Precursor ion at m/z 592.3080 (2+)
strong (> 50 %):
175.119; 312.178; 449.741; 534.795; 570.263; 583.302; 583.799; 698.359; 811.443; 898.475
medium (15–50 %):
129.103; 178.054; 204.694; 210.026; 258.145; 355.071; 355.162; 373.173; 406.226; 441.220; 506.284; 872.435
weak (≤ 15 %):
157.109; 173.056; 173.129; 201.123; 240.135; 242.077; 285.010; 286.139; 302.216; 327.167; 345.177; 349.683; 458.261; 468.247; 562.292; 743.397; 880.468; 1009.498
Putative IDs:
1. N[Deamidated]GLSLKEEHR	99%
Mods: deamidation on N1
Formula: C49H82N16O18
Intensity explained: 83%
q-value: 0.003
Organism: Homo sapiens
Precursor neutral mass: 1182.601 Da
Order not shown by the fragments: none
Matched peaks: 157.109: y_1-H2O, 173.056: b_2, 173.129: int. LS-CO, 175.119: y_1, 201.123: int. LS, 258.145: a_3, 286.139: b_3, 312.178: y_2, 345.177: a_4, 349.683: y_5²⁺, 355.162: b_4-H2O, 373.173: b_4, 406.226: y_6²⁺, 441.220: y_3, 449.741: y_7²⁺, 458.261: int. SLKE, 468.247: b_5-H2O, 506.284: y_8²⁺, 534.795: y_9²⁺, 570.263: y_4, 583.302: prec-H2O²⁺, 583.799: prec-NH3²⁺, 698.359: y_5, 743.397: b_7, 811.443: y_6, 872.435: b_8, 880.468: y_7-H2O, 898.475: y_7, 1009.498: b_9

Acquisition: The sample material stems from Homo sapiens. The sample: strain: NB4; material: cells; extract: neutravidin pulldown of biotinylated proteins; method: BioID, label-free DDA, Q Exactive HF-X. Digestion was done with trypsin. Fragmentation technique: HCD.